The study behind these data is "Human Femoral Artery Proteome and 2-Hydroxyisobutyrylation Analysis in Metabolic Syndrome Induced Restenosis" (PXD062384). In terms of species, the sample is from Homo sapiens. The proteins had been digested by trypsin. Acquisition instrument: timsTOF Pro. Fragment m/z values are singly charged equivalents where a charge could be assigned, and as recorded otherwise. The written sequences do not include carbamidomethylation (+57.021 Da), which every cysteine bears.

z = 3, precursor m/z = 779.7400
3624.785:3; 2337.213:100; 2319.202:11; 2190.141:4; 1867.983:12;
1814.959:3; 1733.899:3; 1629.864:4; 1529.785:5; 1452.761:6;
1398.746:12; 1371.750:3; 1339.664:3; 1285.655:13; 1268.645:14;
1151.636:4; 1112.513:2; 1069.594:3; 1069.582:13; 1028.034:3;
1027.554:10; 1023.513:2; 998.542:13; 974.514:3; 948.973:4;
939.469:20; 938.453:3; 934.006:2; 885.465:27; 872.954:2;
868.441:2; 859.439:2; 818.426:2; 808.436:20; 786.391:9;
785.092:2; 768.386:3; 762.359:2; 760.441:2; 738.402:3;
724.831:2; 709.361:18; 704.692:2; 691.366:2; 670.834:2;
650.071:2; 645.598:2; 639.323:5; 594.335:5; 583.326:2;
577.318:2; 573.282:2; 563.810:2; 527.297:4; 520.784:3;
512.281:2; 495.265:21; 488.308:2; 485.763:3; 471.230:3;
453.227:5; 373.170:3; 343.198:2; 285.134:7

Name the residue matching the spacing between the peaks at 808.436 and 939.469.
That is a gap of 131.033, so it matches methionine (M) (residue mass 131.040).

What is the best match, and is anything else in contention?
#1 FHSVPAFVLATDLMVDVPGHGK (prob. 0.99)

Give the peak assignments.
495.265 y5 | 594.335 y6 | 709.361 y7 | 808.436 y8 | 939.469 y9 | 1339.664 y13 | 1452.761 y14 | 2190.141 y21 | 285.134 b2 | 471.230 b4 | 639.323 b6 | 786.391 b7 | 885.465 b8 | 998.542 b9 | 1069.582 b10 | 1285.655 b12 | 1398.746 b13 | 1529.785 b14 | 974.514 y19-H2O(2+) | 453.227 b4-H2O | 768.386 b7-H2O | 2337.213 precursor